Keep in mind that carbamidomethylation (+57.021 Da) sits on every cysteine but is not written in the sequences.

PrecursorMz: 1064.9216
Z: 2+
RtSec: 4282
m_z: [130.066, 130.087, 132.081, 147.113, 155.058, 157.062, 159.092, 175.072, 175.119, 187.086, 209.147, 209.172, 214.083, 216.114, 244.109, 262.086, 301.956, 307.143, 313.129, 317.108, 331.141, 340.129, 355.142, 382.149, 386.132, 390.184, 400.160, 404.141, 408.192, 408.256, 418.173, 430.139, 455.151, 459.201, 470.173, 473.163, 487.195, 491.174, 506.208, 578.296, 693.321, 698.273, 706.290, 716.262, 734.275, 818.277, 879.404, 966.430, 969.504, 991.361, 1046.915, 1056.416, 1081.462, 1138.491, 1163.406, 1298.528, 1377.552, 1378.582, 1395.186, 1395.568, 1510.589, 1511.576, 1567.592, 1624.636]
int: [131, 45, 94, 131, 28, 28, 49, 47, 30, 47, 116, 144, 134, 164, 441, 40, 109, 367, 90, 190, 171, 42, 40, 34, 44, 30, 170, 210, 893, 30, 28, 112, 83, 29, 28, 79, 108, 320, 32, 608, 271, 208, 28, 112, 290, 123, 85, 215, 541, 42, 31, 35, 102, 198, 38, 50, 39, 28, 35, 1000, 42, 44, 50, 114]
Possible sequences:
1. GWSSSGGDPCGDSWDGITCK, high
Modified residues: only the fixed ones
Chemical formula: C87H125N25O34S2
Mass error: +1.1 ppm
Intensity explained: 68%
Cleavages seen: 15 of 19
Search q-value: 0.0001
Residues whose order the peaks leave open: G1-W2, P9-C10, G16-I17
Annotation:
147.113	y1
307.143	y2
408.192	y3
578.296	y5
693.321	y6
879.404	y7
966.430	y8
1081.462	y9
1138.491	y10
1395.568	y12
1510.589	y13
1624.636	y15
244.109	b2
331.141	b3
418.173	b4
734.275	b8
991.361	b10
1163.406	b12
130.087	y1-NH3
390.184	y3-H2O
1377.552	y12-H2O
313.129	b3-H2O
400.160	b4-H2O
487.195	b5-H2O
716.262	b8-H2O
216.114	a2
1056.416	precursor-NH3++
157.062	internal-SS-H2O
175.072	internal-SS
262.086	internal-TC
317.108	internal-SGGD
430.139	internal-GDPC
159.092	imm(W)

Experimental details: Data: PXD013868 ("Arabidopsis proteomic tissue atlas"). Species sampled: Arabidopsis thaliana. Protease for the digest: trypsin. Acquisition details: instrument Q Exactive HF, fragmentation HCD.